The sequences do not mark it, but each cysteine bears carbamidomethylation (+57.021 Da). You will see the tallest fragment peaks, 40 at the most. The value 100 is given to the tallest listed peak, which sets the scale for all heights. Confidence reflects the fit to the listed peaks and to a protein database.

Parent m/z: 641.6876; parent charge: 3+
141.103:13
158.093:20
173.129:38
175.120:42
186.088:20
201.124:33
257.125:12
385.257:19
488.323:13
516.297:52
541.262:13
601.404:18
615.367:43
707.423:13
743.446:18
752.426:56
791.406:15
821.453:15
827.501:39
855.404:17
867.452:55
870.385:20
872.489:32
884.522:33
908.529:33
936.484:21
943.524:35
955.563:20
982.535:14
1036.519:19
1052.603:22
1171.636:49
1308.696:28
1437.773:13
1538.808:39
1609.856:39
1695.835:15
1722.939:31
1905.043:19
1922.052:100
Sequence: RVTLATTEAIDHVMPLR
Certainty: 99%
Modified residues: none; Elemental formula: C83H143N25O25S; Calculated mass: 1922.0408 Da; Explained intensity: 49%; Cleavages seen: 9 of 16; Protein: Linear gramicidin synthase subunit B (lgrB1, A0ABY3YSQ8); Residues the ladder does not order: R1-T7, P15-L16
Assignments:
y6+	752.426
y7+	867.452
y4+	516.297
b11+	1171.636
y5+	615.367
y1+	175.120
b14+	1538.808
VT-CO internal	173.129
b9+	943.524
VT internal	201.124
b8+	872.489
b12+	1308.696
y1-NH3+	158.093
y3+	385.257
b7+	743.446

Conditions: Species of origin: Streptomyces rimosus subsp. rimosus. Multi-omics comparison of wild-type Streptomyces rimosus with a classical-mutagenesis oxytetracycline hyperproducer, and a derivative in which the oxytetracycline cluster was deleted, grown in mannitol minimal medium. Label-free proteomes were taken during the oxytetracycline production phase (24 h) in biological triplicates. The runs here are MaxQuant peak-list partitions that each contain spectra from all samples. Conditions of this sample: material: cells. Protein digestion was performed with trypsin. The experiment used Q Exactive HF as its mass spectrometer. These are deconvoluted peaks, so an ion of higher charge, the precursor included, can appear at its 1+ m/z.